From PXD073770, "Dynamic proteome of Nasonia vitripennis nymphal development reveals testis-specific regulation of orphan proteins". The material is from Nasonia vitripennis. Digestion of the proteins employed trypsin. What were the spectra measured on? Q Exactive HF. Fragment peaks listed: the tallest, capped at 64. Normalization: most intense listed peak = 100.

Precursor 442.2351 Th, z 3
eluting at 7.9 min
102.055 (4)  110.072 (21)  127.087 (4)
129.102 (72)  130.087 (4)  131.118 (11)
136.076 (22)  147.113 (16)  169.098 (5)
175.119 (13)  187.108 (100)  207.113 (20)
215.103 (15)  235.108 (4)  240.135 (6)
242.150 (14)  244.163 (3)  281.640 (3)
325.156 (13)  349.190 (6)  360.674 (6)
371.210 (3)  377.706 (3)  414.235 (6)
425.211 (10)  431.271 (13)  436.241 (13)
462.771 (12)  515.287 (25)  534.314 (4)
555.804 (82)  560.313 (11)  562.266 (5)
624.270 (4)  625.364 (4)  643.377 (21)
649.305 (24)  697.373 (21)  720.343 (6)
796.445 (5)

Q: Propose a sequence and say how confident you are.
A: DVGEKVHEGAKR
Assignment confidence: firm, 99%

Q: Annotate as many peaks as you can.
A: y1+ = 175.12; y4+ = 431.27; y5+ = 560.31; y6+ = 697.37; y6++ = 349.19; y7+ = 796.45; y8++ = 462.77; y10++ = 555.80; b2+ = 215.10; a2+ = 187.11; internal VGEK = 414.24; E immonium = 102.06; H immonium = 110.07

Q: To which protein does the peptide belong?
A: Uncharacterized protein (100122681, A0A7M7G8M4), residues 36 to 47.

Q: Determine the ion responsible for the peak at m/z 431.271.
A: mz=431.271; ion=y4+; description=the last 4 residues (GAKR), charge 1+

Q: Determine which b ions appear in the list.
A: b2.

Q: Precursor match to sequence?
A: The theoretical m/z is 442.2371, which gives an error of -4.6 ppm.